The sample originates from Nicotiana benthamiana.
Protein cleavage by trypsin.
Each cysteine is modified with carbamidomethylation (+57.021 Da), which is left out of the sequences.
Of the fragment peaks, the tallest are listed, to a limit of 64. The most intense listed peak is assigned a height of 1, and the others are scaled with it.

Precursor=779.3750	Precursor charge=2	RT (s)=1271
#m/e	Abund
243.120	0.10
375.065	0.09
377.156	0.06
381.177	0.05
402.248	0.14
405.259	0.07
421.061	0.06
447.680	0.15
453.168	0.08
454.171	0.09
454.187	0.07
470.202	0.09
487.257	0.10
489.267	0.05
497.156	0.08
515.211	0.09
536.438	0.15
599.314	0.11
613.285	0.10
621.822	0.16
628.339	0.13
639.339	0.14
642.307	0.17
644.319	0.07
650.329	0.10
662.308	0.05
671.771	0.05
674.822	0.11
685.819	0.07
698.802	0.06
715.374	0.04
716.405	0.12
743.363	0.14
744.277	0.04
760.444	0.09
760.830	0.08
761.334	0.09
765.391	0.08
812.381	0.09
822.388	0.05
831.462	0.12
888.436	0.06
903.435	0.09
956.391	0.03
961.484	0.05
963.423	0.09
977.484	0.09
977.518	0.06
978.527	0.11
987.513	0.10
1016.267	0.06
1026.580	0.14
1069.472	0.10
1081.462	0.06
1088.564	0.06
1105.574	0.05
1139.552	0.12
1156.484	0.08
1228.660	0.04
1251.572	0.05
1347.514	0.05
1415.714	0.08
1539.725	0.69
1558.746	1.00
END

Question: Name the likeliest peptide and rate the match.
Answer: [+42.0106]-TDGHQFNNISLGGR (0.99)

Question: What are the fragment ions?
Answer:
402.248 y4
716.405 y7
977.518 y9
489.267 y9²⁺
1105.574 y10
621.822 y11²⁺
650.329 y12²⁺
453.168 b4
956.391 b8
1069.472 b9
1156.484 b10
1088.564 y10-NH3
1251.572 b11-H2O